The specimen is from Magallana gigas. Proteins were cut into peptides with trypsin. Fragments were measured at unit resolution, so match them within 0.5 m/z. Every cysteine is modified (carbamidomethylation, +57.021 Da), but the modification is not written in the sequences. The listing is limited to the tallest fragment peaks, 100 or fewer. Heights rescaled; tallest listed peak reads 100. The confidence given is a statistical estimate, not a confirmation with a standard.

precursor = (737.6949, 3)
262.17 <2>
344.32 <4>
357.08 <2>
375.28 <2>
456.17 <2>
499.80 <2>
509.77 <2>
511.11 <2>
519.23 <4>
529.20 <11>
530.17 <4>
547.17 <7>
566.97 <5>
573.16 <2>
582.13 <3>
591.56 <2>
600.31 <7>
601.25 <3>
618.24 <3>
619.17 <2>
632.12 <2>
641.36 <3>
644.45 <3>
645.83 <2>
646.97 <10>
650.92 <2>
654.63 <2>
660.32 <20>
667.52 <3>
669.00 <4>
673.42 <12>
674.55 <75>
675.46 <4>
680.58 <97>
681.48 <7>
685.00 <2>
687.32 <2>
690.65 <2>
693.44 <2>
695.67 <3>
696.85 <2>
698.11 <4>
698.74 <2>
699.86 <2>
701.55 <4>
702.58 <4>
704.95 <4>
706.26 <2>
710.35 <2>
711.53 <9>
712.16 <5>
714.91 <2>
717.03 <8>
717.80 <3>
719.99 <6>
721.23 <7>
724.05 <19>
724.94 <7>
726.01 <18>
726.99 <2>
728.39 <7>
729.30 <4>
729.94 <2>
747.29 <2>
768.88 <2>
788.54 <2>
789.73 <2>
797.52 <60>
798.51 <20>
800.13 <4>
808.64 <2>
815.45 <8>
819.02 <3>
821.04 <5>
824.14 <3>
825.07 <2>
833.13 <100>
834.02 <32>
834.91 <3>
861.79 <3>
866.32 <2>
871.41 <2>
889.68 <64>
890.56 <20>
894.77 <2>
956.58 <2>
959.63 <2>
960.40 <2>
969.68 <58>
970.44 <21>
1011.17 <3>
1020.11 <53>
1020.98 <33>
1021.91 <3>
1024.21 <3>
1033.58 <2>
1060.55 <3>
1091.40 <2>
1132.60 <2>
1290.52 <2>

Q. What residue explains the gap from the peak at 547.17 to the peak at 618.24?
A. It works out to 71.07, which fits alanine (A) (residue mass 71.04).

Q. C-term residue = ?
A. K, lysine.

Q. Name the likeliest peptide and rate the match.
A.
1) TATCLAFTNVNSEDKNALNK (99%)

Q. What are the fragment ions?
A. b5-H2O 529.20; b5-H2O M+1 530.17; b5 547.17; y10++ 566.97; b6-H2O 600.31; b6-H2O M+1 601.25; b6 618.24; y17+++ 646.97; y12++ 673.42; y18+++ 680.58; y6 687.32; y13++ 724.05; y14++ 797.52; y15++ 833.13; y16++ 889.68; y17++ 969.68; y18++ 1020.11; y10 1132.60